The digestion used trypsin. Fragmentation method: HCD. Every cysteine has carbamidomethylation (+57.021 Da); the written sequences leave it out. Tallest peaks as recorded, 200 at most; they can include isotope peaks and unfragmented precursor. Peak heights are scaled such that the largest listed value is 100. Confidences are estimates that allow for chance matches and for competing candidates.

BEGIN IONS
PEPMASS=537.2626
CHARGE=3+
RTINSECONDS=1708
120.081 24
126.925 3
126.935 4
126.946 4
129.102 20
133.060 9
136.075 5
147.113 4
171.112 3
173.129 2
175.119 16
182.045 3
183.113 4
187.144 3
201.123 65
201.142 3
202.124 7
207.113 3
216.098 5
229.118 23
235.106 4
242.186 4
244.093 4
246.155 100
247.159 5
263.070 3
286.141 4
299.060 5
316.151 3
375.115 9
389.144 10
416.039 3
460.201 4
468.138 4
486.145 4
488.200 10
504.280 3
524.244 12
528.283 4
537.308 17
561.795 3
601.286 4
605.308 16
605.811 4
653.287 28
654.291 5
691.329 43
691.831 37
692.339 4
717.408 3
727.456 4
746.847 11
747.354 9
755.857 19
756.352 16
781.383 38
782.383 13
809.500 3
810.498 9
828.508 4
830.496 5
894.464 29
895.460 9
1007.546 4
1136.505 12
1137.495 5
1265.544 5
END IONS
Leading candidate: VEGDSDLLKEYDAR, 99%
Calculated monoisotopic mass: 1608.7631 Da
Matched intensity: 73%
Cleavages seen: 12 of 13
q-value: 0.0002
Neutral mass: 1608.766 Da
Interpreted peaks:
y2 246.155
a2 201.123
y12++ 691.329
y6 781.383
y12++ isotope 691.831
y7 894.464
y5 653.287
b2 229.118
y13++ 755.857
y10++ 605.308
y13++ isotope 756.352
y1 175.119
y6 isotope 782.383
y4 524.244
y13-H2O++ 746.847
b5 488.200
GDSD internal 375.115
y7 isotope 895.460
y13-H2O++ isotope 747.354
a2 isotope 202.124
Imm-Y 136.075
y2 isotope 247.159
y5 isotope 654.291
y8 1007.546
y10++ isotope 605.811
a5 460.201
y12++ 2nd isotope 692.339
LK internal 242.186
b3 286.141
y9++ 561.795
y8++ 504.280
SDL internal 316.151